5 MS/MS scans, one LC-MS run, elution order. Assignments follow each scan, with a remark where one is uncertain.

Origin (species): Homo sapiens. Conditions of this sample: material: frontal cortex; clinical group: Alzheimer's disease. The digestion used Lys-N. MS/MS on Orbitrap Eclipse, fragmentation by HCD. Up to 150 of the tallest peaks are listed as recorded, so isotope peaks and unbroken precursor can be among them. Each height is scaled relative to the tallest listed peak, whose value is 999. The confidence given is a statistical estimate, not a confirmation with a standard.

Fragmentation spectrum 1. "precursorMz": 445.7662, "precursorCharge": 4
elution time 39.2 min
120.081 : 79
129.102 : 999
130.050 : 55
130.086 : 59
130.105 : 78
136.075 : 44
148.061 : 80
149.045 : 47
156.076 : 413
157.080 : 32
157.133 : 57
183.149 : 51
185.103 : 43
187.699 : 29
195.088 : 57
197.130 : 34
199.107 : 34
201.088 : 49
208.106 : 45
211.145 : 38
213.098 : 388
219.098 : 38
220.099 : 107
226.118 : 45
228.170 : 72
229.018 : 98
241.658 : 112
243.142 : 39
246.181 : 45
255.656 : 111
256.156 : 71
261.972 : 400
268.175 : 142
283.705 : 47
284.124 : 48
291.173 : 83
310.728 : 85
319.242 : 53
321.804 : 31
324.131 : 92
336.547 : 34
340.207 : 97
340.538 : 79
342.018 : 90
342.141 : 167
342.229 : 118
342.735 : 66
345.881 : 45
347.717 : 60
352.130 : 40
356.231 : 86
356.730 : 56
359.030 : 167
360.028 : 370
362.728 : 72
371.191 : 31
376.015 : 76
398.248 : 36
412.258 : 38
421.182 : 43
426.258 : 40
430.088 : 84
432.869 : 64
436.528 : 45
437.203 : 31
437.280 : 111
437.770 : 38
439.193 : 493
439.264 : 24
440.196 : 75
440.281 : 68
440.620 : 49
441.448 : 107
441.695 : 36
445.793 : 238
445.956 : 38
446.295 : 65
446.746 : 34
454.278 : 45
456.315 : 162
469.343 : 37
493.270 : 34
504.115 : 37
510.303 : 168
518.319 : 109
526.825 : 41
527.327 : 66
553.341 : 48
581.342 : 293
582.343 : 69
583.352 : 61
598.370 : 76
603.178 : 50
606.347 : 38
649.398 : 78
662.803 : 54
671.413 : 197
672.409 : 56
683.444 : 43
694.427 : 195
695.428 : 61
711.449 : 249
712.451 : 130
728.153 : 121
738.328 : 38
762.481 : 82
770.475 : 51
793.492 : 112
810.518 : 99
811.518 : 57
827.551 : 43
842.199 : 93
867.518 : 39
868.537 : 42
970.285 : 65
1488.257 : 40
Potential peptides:
* KVRVIDPRKQEIVAE (90%)
Precursor mass error: -0.5 ppm; Bonds covered: 4 of 14; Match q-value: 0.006
Annotated peaks: 711.449 = b6, 694.427 = b6-NH3, 712.451 = b6 isotope, 356.231 = b6++, 148.061 = y1, 228.170 = b2, 695.428 = b6-NH3 isotope, 347.717 = b6-NH3++, 356.730 = b6++ isotope, 130.050 = y1-H2O, 201.088 = y2-H2O, 211.145 = b2-NH3, 219.098 = y2

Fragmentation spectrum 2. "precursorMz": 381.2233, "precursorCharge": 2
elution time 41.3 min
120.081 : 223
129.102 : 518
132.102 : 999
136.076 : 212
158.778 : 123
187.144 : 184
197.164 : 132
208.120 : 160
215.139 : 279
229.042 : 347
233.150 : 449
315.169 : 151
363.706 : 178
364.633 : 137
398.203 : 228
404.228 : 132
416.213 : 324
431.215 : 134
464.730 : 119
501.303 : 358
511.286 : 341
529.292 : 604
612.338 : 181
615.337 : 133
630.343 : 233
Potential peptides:
* KADTLTL (80%)
* another sequence or form (20%)
Annotated peaks: 132.102 = y1, 529.292 = b5, 233.150 = y2, 501.303 = a5, 511.286 = b5-H2O, 416.213 = b4, 215.139 = y2-H2O, 630.343 = b6, 398.203 = b4-H2O, 612.338 = b6-H2O, 315.169 = b3, 431.215 = DTLT internal, 615.337 = y6-H2O

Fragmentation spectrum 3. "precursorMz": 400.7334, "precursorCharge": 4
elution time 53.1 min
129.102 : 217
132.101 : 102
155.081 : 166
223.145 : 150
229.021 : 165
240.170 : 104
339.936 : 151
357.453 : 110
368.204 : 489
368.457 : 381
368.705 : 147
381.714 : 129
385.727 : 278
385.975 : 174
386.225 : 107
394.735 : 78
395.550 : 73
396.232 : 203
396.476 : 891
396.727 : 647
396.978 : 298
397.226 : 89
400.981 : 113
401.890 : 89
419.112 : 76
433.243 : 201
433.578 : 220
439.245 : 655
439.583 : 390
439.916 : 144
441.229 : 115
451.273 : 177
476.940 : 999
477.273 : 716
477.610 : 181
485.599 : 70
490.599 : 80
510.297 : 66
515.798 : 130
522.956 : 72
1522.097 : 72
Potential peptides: not identified

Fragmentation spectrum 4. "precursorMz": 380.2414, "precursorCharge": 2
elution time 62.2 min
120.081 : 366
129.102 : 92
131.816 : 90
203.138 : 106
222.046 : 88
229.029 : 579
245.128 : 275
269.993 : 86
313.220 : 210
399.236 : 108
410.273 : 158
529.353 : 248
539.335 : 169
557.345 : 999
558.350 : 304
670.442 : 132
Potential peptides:
* KLAPFIA (75%)
* another sequence or form (25%)
Annotated peaks: 557.345 = b5, 120.081 = F immonium, 558.350 = b5 isotope, 245.128 = PF internal, 313.220 = b3, 539.335 = b5-H2O, 410.273 = b4, 670.442 = b6, 203.138 = y2

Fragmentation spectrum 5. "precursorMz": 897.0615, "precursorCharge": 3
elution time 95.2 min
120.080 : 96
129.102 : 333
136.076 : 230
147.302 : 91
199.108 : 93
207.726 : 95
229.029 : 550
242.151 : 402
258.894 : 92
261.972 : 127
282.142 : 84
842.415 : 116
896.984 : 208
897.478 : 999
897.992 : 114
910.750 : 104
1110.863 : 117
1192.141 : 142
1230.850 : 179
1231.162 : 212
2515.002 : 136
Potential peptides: no reliable match